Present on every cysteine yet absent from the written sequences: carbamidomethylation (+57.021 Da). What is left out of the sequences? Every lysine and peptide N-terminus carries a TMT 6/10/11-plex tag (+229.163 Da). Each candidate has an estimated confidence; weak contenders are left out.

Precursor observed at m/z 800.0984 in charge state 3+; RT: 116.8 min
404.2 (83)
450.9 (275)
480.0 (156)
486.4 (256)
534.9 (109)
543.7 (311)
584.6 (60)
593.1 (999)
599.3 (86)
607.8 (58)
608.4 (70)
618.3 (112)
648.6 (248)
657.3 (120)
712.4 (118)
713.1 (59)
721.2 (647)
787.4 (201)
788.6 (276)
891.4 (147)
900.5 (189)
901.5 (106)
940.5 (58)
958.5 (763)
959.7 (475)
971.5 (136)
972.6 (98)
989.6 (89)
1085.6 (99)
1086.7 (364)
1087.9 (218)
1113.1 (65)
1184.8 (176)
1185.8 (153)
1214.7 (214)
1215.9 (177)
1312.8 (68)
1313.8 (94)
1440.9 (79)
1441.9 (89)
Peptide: EVDTLLANVQQPNETLQTR - 0.99
Chemical formula: C99[13C]4H173N28[15N]O36 | Monoisotopic mass: 2397.2703 Da | Mass error: +1.3 ppm | Share of listed intensity explained: 86% | Backbone bonds with an ion: 10 of 18 | Species: Paratrimastix pyriformis | Stretches of unproven order: E1-L5, P12-E14, T15-L16, Q17-T18
Peak assignments: {"y3": 404.2, "b6++": 450.9, "y8++": 480.0, "b7++": 486.4, "y9-H2O++": 534.9, "y9++": 543.7, "b9++": 593.1, "y10-NH3++ or y10-H2O++": 599.3, "y10++": 607.8, "y5": 618.3, "y11++ or b10++": 657.3, "b11++": 721.2, "b5": 787.4, "b14++": 891.4, "b6": 900.5, "b6 M+1": 901.5, "y8-H2O": 940.5, "y8": 958.5, "y8 M+1": 959.7, "b7": 971.5, "b7 M+1": 972.6, "b8": 1085.6, "y9": 1086.7, "b18++": 1113.1, "b9": 1184.8, "b9 M+1": 1185.8, "y10": 1214.7, "y10 M+1": 1215.9, "b10": 1312.8, "y11": 1313.8, "b11": 1440.9, "b11 M+1": 1441.9}

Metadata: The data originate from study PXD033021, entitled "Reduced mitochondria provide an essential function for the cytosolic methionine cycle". The sample derives from Paratrimastix pyriformis. enzyme=trypsin. Fragmentation by CID; spectra measured on Orbitrap Fusion. Low-resolution MS/MS; allow 0.5 m/z on fragment masses.